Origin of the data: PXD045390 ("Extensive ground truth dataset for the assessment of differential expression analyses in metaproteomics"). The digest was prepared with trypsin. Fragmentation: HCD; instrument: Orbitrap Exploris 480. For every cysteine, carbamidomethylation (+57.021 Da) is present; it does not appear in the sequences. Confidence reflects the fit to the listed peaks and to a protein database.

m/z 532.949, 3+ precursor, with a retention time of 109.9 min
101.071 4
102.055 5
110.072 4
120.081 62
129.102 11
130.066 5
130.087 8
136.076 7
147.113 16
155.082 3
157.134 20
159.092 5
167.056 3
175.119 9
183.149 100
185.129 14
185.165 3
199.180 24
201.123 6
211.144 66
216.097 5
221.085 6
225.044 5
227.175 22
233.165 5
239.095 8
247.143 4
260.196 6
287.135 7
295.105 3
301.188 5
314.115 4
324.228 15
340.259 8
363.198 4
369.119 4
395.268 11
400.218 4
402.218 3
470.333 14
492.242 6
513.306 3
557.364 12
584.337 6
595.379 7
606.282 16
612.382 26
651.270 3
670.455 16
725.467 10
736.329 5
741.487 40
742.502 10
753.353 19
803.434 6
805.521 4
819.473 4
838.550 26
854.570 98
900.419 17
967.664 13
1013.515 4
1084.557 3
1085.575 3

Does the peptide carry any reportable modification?
No reportable modification.

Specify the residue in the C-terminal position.
Residue: arginine (R).

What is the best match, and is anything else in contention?
ALISQALFFNESTR - 99%

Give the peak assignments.
120.081 imm F, 157.134 a_2, 753.353 y_6, 900.419 y_7, 606.282 y_5, 185.129 b_2, 175.119 y_1, 287.135 int(SQA), 584.337 b_6, 492.242 y_4, 102.055 imm E, 736.329 y_6-NH3, 1013.515 y_8, 363.198 y_3, 400.218 int(ISQA), 101.071 imm Q, 1084.557 y_9, 513.306 b_5

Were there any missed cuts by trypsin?
None were missed.

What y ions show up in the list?
y1, y3, y4, y5, y6, y7, y8 and y9.